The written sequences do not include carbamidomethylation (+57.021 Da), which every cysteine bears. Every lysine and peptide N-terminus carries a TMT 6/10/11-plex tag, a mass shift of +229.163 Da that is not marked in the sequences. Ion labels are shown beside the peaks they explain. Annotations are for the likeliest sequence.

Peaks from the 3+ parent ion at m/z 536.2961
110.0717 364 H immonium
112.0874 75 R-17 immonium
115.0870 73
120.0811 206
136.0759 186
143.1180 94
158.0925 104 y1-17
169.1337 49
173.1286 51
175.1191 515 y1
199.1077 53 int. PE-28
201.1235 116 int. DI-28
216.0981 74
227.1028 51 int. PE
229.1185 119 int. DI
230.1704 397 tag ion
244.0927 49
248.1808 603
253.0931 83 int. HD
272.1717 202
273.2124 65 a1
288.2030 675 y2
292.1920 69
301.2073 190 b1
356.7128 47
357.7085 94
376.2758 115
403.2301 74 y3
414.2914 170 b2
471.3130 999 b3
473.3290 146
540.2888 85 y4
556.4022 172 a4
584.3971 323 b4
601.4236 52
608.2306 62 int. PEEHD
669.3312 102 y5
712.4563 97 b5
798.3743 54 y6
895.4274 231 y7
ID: ALGIQPEEHDIR - 99%
Mods: only the fixed ones
Error: -0.8 ppm

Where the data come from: Species: Synechococcus elongatus PCC 7942 = FACHB-805. Protein digestion was performed with trypsin. Instrument | Q Exactive HF.